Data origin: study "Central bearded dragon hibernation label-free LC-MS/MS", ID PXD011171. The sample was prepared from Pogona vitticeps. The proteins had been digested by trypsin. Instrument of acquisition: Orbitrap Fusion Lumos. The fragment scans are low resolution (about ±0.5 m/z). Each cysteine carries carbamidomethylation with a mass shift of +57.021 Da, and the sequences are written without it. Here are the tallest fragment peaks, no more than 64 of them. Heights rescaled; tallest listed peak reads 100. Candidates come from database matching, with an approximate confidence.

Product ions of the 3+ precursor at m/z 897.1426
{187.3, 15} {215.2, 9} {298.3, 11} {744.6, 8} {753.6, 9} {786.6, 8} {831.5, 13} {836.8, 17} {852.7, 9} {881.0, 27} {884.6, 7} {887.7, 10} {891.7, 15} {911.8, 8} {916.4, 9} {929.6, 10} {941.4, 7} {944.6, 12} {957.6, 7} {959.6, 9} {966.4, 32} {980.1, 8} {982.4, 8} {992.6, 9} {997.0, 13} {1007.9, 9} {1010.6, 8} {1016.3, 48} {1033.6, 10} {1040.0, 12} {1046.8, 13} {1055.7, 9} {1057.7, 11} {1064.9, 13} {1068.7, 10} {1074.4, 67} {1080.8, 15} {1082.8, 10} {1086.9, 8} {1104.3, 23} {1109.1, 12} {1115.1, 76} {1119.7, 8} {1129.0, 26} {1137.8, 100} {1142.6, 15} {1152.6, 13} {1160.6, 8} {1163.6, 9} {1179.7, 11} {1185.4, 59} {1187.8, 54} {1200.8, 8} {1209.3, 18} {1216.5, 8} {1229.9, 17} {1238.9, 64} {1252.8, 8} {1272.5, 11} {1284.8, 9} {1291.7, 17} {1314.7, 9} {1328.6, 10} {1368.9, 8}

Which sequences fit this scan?
1. TLTVQDTGIGMTREELLSNLGTIAR (prob. 0.99)

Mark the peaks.
1137.8 y21^2+, 1074.4 y20^2+, 1187.8 y22^2+, 1016.3 y19^2+, 966.4 y18^2+, 881.0 y16^2+, 187.3 a2, 831.5 y8, 944.6 y9, 298.3 b3-H2O, 1057.7 y10, 929.6 b9, 215.2 b2, 852.7 y15^2+, 744.6 y7, 1086.9 b20^2+

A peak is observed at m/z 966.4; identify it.
You are looking at y18^2+ at m/z 966.4, which corresponds to the last 18 residues (GIGMTREELLSNLGTIAR), charge 2+.

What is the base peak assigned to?
m/z 1137.8 is identified as y21^2+, representing the last 21 residues (QDTGIGMTREELLSNLGTIAR), charge 2+.

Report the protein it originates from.
Heat shock protein 75 kDa, mitochondrial (TRAP1, A0ABM5EZG0), residues 175 to 199.

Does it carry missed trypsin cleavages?
Missed cleavages: 1; C-terminal to R13.